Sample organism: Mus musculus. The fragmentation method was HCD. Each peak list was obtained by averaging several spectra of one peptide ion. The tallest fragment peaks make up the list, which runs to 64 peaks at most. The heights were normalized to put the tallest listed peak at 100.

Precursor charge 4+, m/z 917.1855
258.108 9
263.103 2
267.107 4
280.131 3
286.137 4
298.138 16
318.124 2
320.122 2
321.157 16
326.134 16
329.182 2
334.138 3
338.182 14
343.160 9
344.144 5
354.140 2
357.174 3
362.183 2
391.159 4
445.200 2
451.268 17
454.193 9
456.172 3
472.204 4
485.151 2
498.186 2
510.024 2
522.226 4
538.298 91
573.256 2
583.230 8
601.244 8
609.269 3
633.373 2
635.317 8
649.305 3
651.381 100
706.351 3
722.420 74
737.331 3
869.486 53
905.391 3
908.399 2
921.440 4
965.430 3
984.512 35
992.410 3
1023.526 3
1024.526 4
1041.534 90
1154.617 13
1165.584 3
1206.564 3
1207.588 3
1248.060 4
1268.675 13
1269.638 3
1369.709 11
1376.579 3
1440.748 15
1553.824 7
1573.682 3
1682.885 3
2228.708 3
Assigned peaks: 258.108 -> int(QE); 263.103 -> int(DF); 267.107 -> int(HE); 286.137 -> int(LGD); 318.124 -> int(TDT); 320.122 -> int(GDF); 321.157 -> y2-NH3; 326.134 -> b3-H2O; 329.182 -> int(TNL); 334.138 -> int(DFA); 338.182 -> y2; 343.160 -> int(DVQ); 344.144 -> b3; 354.140 -> int(SHE); 357.174 -> int(VQE); 391.159 -> int(GDFA); 451.268 -> y3; 454.193 -> b4-H2O; 472.204 -> b4; 522.226 -> int(PASHE); 538.298 -> y4; 573.256 -> a5; 583.230 -> b5-H2O; 601.244 -> b5; 633.373 -> y5-H2O; 635.317 -> int(PASHEI); 651.381 -> y5; 722.420 -> y6; 869.486 -> y7; 984.512 -> y8; 1023.526 -> y9-H2O; 1024.526 -> y9-H2O iso1; 1041.534 -> y9; 1154.617 -> y10; 1369.709 -> y12; 1376.579 -> b12; 1440.748 -> y13; 1553.824 -> y14; 1682.885 -> y15
Match: EDVQETDTSQKDQSPASHEIATNLGDFAISLYR
Confidence in the match: near certain
Mods: none; Elemental formula: C155H241N43O60; Share of listed intensity explained: 88%